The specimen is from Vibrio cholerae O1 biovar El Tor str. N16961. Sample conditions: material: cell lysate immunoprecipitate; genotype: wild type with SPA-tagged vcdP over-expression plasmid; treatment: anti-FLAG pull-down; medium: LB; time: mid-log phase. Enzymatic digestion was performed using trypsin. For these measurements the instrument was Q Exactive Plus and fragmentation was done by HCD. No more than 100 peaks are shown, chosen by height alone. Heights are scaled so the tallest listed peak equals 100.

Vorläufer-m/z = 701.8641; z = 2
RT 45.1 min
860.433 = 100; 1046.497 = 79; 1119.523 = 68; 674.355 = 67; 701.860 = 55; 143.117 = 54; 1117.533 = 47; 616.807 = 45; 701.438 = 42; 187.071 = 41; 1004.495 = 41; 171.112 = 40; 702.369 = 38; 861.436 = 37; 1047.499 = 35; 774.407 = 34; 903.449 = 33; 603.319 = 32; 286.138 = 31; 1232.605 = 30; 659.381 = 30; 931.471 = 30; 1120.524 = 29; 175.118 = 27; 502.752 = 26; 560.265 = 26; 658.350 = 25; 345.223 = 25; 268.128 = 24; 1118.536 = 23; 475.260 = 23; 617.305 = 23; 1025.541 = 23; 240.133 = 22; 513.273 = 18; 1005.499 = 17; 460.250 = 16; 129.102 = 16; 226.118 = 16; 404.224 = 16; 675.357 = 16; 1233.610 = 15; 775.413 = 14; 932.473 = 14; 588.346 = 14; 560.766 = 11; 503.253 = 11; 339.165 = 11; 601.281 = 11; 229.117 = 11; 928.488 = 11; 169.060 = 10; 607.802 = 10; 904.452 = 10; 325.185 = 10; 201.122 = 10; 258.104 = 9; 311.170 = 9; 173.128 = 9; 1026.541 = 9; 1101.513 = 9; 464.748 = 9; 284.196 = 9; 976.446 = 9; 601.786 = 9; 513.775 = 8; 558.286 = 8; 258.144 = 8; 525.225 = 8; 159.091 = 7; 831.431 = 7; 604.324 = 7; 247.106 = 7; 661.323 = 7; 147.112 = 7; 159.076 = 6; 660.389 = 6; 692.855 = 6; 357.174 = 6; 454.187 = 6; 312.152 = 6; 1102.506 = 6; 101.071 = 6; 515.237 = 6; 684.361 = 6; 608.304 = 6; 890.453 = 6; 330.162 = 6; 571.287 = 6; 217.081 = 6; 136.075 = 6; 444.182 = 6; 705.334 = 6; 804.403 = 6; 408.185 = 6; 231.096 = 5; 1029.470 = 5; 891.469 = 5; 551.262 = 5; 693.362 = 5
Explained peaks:
175.12  y1 +R
345.22  y3 +AV
460.25  y4 +D
588.35  y5 +K
659.38  y6 +A
774.41  y7 +D
903.45  y8 +E
1004.50  y9 +T
502.75  y9++
1119.52  y10 +D
560.27  y10++
1232.61  y11 +L
616.81  y11++
171.11  b2 +GI
284.20  b3 +L
1101.51  y10-H2O
551.26  y10-H2O++
607.80  y11-H2O++
143.12  a2
692.86  precursor-H2O++
701.86  precursor++
286.14  internal DAV
312.15  internal LDT-H2O
330.16  internal LDT
503.25  y9++ 13C
560.77  y10++ 13C
608.30  y11-H2O++ 13C
617.31  y11++ 13C
660.39  y6 13C
693.36  precursor-H2O++ 13C
775.41  y7 13C
904.45  y8 13C
1005.50  y9 13C
1120.52  y10 13C
1233.61  y11 13C
Putative peptide: GILDTEDAKDAVR 99%
Mods: none | Formula: C58H99N17O23 | Calculated monoisotopic mass: 1401.7100 Da | Precursor error: +2.6 ppm | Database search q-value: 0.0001 | Protein match: L-lactate dehydrogenase (lldD, Q9KKW6) | Organism: Vibrio cholerae | Measured neutral mass: 1401.714 Da | Residues the ladder does not order: G1-I2, A11-V12